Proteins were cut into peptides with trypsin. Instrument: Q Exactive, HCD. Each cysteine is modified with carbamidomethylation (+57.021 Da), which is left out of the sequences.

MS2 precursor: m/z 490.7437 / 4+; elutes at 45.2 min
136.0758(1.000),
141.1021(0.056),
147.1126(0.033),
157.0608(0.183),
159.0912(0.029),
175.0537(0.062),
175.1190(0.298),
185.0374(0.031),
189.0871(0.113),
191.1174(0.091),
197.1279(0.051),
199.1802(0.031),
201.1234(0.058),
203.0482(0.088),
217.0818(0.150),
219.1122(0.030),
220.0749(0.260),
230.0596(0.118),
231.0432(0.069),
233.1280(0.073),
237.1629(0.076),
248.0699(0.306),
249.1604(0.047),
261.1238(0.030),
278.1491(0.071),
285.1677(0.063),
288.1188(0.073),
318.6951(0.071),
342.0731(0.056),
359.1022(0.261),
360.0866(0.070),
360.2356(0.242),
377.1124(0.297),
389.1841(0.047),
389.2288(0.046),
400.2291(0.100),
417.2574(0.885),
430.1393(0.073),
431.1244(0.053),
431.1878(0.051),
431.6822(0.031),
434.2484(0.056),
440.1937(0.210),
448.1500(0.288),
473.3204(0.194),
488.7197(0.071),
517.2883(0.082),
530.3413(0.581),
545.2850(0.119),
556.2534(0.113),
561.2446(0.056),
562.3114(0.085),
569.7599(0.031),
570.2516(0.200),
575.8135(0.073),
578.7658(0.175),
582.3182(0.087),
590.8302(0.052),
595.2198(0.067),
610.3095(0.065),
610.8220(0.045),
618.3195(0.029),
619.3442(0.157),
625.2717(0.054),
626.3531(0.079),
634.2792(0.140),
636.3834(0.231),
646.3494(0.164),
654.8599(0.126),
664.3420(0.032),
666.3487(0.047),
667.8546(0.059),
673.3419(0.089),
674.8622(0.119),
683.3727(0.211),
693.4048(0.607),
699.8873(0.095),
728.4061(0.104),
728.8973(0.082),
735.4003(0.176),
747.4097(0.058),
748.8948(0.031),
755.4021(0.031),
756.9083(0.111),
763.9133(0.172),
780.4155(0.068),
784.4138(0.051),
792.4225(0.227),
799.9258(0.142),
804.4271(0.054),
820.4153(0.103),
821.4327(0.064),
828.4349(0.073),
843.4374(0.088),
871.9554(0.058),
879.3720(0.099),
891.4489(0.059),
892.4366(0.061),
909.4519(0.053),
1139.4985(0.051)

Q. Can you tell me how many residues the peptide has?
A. The peptide has 14 residues.

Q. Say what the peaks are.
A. 136.0758 immonium Y, 175.1190 y1+, 189.0871 internal-SE-CO, 191.1174 internal-AF-CO, 217.0818 internal-SE, 219.1122 internal-AF, 220.0749 a2+, 230.0596 b2-H2O+, 233.1280 internal-PY-CO, 248.0699 b2+, 261.1238 internal-PY, 285.1677 internal-QR, 288.1188 internal-SEA, 359.1022 b3-H2O+, 377.1124 b3+, 389.1841 internal-PYQ, 400.2291 y2-NH3+, 417.2574 y2+, 430.1393 b4-H2O+, 431.1878 b7-H2O++, 431.6822 b7-NH3++, 440.1937 b7++, 448.1500 b4+, 488.7197 b8++, 530.3413 y3+, 545.2850 internal-QRPY, 561.2446 b9-H2O++, 570.2516 b9++, 595.2198 b5+, 619.3442 y8++, 625.2717 b10-H2O++, 634.2792 b10++, 674.8622 y9-NH3++, 683.3727 y9++, 693.4048 y4+, 756.9083 y10++, 792.4225 y11++, 879.3720 b7+, 1139.4985 b9+

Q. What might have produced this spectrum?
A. CSEAFQRPYQYLK[GG]R
ID confidence: 99%
Lower-ranked matches: -

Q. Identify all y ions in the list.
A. y1, y2, y3, y4, y8, y9, y10 and y11.